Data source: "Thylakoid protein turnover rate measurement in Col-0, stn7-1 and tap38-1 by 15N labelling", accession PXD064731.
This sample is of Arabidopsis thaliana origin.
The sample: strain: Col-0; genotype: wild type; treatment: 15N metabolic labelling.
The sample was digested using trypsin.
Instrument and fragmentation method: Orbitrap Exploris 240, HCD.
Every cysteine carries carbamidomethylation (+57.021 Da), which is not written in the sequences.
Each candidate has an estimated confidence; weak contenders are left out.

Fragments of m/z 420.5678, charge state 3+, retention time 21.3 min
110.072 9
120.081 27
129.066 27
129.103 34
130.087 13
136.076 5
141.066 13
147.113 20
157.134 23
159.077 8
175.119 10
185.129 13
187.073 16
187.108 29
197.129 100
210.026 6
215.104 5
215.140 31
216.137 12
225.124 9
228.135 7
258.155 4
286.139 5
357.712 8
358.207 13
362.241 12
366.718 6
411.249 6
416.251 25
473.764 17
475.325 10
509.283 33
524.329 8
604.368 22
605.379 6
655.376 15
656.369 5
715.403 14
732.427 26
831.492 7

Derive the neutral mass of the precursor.
Neutral mass = 3 × (m/z − 1.00728) = 1258.682 Da.

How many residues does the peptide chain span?
The peptide is 11 residues long.

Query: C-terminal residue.
K (lysine).

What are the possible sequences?
* EIADVQEISKK	confident

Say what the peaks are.
129.103 [y1-H2O] | 130.087 [y1-NH3] | 147.113 [y1] | 157.134 [int(IA-CO)] | 159.077 [int(AD-CO)] | 185.129 [int(IA)] | 187.073 [int(AD)] | 187.108 [int(DV-CO)] | 215.104 [int(DV)] | 215.140 [a2] | 216.137 [int(SK)] | 225.124 [b2-H2O] | 228.135 [int(VQ)] | 286.139 [int(ADV)] | 357.712 [y6-H2O++] | 358.207 [y6-NH3++] | 362.241 [y3] | 366.718 [y6++] | 416.251 [y7++] | 473.764 [y8++] | 475.325 [y4] | 509.283 [y9++] | 604.368 [y5] | 715.403 [y6-NH3] | 732.427 [y6] | 831.492 [y7]